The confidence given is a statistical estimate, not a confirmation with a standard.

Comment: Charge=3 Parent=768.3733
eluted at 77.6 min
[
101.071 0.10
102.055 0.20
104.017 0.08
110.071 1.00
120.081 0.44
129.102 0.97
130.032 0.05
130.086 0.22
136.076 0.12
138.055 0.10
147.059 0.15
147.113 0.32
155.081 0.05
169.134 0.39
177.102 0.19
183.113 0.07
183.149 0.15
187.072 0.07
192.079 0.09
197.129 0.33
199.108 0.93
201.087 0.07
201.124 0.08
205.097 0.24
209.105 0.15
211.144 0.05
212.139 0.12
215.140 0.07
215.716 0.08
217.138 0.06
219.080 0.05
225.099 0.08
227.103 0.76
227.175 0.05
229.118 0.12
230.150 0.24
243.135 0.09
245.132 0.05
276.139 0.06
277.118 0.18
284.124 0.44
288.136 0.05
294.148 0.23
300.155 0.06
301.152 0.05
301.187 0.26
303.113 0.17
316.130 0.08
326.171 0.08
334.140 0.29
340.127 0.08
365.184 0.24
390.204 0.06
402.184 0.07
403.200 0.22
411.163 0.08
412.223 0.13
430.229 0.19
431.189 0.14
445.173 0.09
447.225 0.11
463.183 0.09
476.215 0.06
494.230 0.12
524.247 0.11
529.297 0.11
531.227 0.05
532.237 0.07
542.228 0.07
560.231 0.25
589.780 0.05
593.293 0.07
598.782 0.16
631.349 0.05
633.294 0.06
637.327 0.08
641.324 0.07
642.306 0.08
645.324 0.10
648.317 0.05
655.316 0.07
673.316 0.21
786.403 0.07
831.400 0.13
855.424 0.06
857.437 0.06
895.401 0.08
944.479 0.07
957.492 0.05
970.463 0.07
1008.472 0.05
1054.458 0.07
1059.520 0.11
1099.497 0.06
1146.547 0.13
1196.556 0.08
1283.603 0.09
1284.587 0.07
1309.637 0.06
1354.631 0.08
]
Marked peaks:
m/z 101.071: Imm-Q
m/z 102.055: Imm-E
m/z 110.071: Imm-H
m/z 120.081: Imm-F
m/z 129.102: y1-H2O
m/z 130.086: y1-NH3
m/z 147.113: y1
m/z 169.134: a2
m/z 197.129: b2
m/z 230.150: y2-CH4SO
m/z 276.139: y2-H2O
m/z 284.124: internal-PEG
m/z 294.148: y2
m/z 300.155: internal-VEA
m/z 301.187: y3-CH4SO
m/z 316.130: internal-EGF-H2O
m/z 326.171: b3
m/z 334.140: internal-EGF
m/z 340.127: internal-HSD
m/z 365.184: y3
m/z 390.204: internal-FEI
m/z 402.184: internal-C[+71.0371]QV
m/z 411.163: internal-AHSD
m/z 430.229: y4-CH4SO
m/z 447.225: internal-GFEI
m/z 463.183: internal-EGFE
m/z 476.215: y4-H2O
m/z 494.230: y4
m/z 529.297: y5-CH4SO
m/z 531.227: internal-DIC[+71.0371]Q
m/z 593.293: y5
m/z 648.317: b12²⁺
m/z 673.316: internal-PEGFEI
m/z 831.400: y7-CH4SO
m/z 895.401: y7
m/z 1059.520: y9-CH4SO
m/z 1146.547: y10-CH4SO
m/z 1283.603: y11-CH4SO
Interpretation: VPEGFEILAHSDIC[+71.0371]QVEAM[+15.9949]K
Est. probability: 0.40
Runners-up: other (prob. 0.60)
Observed mass: 2302.098 Da

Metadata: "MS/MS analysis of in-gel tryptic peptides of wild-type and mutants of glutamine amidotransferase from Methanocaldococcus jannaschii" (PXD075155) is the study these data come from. Sampled organism(s): Methanocaldococcus jannaschii. Sample details: material: purified recombinant glutamine amidotransferase, in-gel tryptic peptides; genotype: D110N substitution. The proteins had been digested by trypsin. The data come from Q Exactive HF.